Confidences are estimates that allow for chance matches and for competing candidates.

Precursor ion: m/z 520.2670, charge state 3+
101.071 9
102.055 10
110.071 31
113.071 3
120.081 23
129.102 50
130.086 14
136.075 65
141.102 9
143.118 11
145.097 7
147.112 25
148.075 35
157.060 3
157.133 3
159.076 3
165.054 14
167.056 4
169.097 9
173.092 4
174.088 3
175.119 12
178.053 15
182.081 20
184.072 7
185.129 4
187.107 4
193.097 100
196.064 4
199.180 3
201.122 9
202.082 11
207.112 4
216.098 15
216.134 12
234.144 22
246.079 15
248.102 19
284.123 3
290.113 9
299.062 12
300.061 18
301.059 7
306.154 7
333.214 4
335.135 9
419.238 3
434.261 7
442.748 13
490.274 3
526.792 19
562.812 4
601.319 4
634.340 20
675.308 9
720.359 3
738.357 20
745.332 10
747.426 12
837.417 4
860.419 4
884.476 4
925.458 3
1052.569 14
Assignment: [+57.0215]-YNTAPAHIAETVSK (likely, 75%)
Observed mass: 1557.779 Da
Peak identities:
102.055	imm E
110.071	imm H
129.102	y1-H2O
130.086	y1-NH3
136.075	imm Y
141.102	int(AP-CO)
145.097	int(TA-CO)
147.112	y1
157.133	int(IA-CO)
169.097	int(AP)
173.092	int(TA)
185.129	int(IA)
187.107	int(VS)
193.097	a1
201.122	int(TV)
216.098	int(NT)
216.134	y2-H2O
234.144	y2
306.154	int(PAH)
333.214	y3
335.135	b2
419.238	int(PAHI)
434.261	y4
442.748	y8^2
490.274	int(PAHIA)
526.792	y10^2
634.340	y6
675.308	b6
747.426	y7
884.476	y8
925.458	b8
1052.569	y10

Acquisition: Digestion enzyme: trypsin. The peptide ions were fragmented by HCD; the mass spectrometer was Q Exactive.